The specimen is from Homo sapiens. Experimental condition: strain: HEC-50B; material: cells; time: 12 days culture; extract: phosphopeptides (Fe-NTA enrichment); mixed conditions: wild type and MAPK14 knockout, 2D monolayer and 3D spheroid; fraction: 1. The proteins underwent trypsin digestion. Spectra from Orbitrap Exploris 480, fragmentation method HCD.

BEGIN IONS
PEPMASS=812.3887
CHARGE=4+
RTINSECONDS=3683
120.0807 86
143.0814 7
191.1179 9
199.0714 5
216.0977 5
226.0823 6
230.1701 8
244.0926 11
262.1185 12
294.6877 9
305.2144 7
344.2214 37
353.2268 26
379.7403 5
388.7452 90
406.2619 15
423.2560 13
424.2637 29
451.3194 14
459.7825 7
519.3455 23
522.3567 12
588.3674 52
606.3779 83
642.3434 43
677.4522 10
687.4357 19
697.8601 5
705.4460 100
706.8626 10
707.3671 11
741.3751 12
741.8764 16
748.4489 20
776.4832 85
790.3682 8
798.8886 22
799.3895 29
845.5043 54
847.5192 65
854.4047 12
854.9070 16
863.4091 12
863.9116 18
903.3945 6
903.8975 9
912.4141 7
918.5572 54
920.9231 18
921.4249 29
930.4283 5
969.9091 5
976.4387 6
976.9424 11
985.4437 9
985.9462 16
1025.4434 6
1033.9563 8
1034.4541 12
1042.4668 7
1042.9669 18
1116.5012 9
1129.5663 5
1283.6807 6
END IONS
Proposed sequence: [+304.2071]-TLSVAAAFNEDEDSEPEEM[+31.9898]PPEAK[+304.2071]
Confidence: moderate, 80%
Next best: another sequence or form [very weak, 20%]
Precursor neutral mass: 3245.526 Da
Peak assignments: 120.08 imm. F, 143.08 AA internal, 216.10 NE-CO internal, 226.08 NE-H2O internal, 244.09 NE internal, 262.12 FN internal, 305.21 intact tag, 406.26 b1, 423.26 y5++, 451.32 y1, 519.35 b2, 522.36 y2, 588.37 b3-H2O, 606.38 b3, 677.45 a4, 687.44 b4-H2O, 705.45 b4, 748.45 y4, 776.48 b5, 845.50 y5, 847.52 b6, 903.90 y13-NH3++, 912.41 y13++, 918.56 b7, 1025.44 y15-H2O++, 1034.45 y15++